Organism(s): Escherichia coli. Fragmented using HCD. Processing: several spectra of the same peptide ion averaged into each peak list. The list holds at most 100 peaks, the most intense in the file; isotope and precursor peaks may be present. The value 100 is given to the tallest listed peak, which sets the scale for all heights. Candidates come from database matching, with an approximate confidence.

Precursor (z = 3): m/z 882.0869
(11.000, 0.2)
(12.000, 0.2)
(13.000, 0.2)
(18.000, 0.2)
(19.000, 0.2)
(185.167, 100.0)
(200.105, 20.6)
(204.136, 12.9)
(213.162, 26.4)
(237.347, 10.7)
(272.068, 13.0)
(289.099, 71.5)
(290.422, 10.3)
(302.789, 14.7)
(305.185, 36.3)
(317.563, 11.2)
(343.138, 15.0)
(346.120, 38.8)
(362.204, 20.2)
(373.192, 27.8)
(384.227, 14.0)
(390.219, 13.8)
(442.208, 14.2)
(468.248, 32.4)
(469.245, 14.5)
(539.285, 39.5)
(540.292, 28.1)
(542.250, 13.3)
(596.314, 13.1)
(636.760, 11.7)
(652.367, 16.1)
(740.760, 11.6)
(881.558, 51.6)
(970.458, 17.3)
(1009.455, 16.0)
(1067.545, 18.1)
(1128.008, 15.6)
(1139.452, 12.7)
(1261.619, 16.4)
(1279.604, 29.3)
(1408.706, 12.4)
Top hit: VIC[Carbamidomethyl]QGFTGSQGTFH[Carbamidomethyl]SEQAIAYGTK
P(correct): 0.90
Lower-ranked matches: none in contention
PTMs: carbamidomethylation on C3 and carbamidomethylation on H14
Molecular formula: C115H174N32O38S
Share of listed intensity explained: 67%
Bonds covered: 11 of 23
Species: Escherichia coli
Order not shown by the fragments: V1-I2, Q4-F6, T7-T12, S15-Q17, G22-K24
Fragment assignments: a(2)+ 185.167, C[Carbamidomethyl]Q internal 289.099, y(5)+ 539.285, C[Carbamidomethyl]QG internal 346.120, y(3)+ 305.185, y(4)+ 468.248, y(5)+ isotope 540.292, b(3)+ 373.192, b(2)+ 213.162, QA internal 200.105, y(7)++ 362.204, y(10)+ 1067.545, y(18)++ 970.458, y(11)+ 1261.619, y(6)+ 652.367, y(21)-NH3++ 1128.008, y(4)+ isotope 469.245, QAIA internal 384.227, y(12)+ 1408.706